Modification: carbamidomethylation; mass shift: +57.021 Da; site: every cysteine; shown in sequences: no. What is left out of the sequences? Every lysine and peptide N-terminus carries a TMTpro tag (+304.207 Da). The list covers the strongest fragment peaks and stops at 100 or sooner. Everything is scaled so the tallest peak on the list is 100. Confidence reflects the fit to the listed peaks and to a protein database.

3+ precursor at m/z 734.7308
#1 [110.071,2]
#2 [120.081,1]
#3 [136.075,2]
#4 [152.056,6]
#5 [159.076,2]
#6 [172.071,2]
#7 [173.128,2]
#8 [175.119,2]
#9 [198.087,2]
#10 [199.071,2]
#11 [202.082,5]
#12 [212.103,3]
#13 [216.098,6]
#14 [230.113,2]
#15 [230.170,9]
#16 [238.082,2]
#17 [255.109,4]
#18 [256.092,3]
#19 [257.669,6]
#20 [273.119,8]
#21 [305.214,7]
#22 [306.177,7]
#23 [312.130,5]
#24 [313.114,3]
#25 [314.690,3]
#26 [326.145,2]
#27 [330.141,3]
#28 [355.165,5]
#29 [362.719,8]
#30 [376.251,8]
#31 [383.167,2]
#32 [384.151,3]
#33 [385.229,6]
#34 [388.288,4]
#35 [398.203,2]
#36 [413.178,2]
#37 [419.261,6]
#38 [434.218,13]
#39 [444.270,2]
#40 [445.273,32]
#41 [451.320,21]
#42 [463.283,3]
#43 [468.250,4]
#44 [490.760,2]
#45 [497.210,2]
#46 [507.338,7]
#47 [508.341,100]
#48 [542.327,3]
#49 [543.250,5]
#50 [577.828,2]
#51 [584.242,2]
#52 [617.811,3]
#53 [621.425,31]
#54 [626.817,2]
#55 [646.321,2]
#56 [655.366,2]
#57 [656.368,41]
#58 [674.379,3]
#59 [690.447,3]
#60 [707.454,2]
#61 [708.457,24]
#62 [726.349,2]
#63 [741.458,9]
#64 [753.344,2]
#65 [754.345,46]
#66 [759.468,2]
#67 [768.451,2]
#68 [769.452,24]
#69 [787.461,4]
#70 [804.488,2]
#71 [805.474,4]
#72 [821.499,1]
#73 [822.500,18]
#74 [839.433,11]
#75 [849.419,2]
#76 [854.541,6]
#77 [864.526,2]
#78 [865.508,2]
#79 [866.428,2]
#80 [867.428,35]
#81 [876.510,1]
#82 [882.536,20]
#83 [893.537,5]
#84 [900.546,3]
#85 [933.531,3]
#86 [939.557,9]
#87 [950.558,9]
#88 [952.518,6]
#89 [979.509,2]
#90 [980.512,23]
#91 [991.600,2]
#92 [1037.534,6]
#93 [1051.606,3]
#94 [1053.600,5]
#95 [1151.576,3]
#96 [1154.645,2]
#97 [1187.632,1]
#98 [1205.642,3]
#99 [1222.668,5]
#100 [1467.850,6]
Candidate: AS[Phospho]PNLIGNTGANSLGK
Assignment confidence: near certain
PTMs: phosphorylation on S2; Formula: C79[13C]14H159N22[15N]4O32P; Bonds covered: 14 of 15; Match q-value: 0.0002; Protein's organism: Mus musculus; Observed mass: 2201.171 Da; Order taken from the database: P3-N4
Peak identities: 451.320 y1; 508.341 y2; 621.425 y3; 708.457 y4; 822.500 y5; 893.537 y6; 950.558 y7; 1051.606 y8; 1222.668 y10; 376.251 b1; 543.250 b2; 754.345 b4; 867.428 b5; 980.512 b6; 1037.534 b7; 1151.576 b8; 690.447 y4-H2O; 804.488 y5-H2O; 805.474 y5-NH3; 876.510 y6-NH3; 933.531 y7-NH3; 1205.642 y10-NH3; 445.273 b2-H3PO4; 542.327 b3-H3PO4; 656.368 b4-H3PO4; 769.452 b5-H3PO4; 849.419 b5-H2O; 882.536 b6-H3PO4; 939.557 b7-H3PO4; 1053.600 b8-H3PO4; 1154.645 b9-H3PO4; 726.349 a4; 839.433 a5; 952.518 a6; 159.076 internal TG; 172.071 internal GN; 198.087 internal NT-H2O; 202.082 internal NS; 212.103 internal PN; 216.098 internal NT; 230.113 internal TGA; 255.109 internal GNT-H2O; 273.119 internal GNT; 330.141 internal GNTG; 305.214 cleaved tag

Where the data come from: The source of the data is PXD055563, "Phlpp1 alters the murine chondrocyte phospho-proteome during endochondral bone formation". The material is from Mus musculus. The sample: material: chondrocytes; extract: phosphopeptide enriched (Fe-NTA); fraction: 03. The protein sample was treated with trypsin for digestion. These spectra were measured on Orbitrap Fusion Lumos.